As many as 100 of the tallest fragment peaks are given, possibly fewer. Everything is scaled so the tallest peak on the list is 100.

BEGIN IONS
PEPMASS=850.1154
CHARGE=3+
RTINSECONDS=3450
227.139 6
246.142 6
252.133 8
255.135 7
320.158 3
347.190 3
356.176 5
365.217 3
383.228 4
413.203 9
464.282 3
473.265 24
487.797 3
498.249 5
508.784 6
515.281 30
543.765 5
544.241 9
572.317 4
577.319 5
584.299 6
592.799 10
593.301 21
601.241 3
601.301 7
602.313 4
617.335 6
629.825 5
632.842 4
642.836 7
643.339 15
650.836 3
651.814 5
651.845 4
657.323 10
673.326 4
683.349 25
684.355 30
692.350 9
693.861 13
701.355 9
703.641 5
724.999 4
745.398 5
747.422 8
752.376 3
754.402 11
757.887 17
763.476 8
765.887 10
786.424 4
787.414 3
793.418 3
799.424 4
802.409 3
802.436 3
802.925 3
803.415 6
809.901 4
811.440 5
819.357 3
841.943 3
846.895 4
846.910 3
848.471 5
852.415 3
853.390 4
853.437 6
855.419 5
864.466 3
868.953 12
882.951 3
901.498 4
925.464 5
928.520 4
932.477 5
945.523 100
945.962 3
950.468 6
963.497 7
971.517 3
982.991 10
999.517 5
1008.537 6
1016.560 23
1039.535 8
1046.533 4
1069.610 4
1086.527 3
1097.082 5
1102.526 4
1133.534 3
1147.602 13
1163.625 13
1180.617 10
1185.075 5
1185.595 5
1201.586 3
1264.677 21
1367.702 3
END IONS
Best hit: (+26.02)-VETGMIKPGM(+15.99)VVTFAPTGLTTEVK
Probability correct: 0.80
Measured neutral mass: 2547.324 Da
Interpreted peaks:
577.319	y5
747.422	y7
848.471	y8
945.523	y9
473.265	y9++
1016.560	y10
508.784	y10++
1163.625	y11
1264.677	y12
632.842	y12++
1097.082	y21++
1147.602	y22++
255.135	b2
356.176	b3
413.203	b4
544.241	b5
657.323	b6
1086.527	b10
543.765	b10++
1185.595	b11
593.301	b11++
642.836	b12++
802.409	b15++
864.466	b8-H2O
584.299	b11-H2O++
1367.702	b13-H2O
684.355	b13-H2O++
757.887	b14-H2O++
841.943	b16-H2O++
227.139	a2
320.158	internal-TFA
601.301	internal-PGM(+15.99)VVT

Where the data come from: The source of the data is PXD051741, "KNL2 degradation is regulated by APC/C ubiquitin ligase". Derived from Arabidopsis thaliana. Recorded for this sample: extract: IgG bead affinity purification, in-gel tryptic digest. The proteins were cleaved with trypsin. Data were collected on maXis.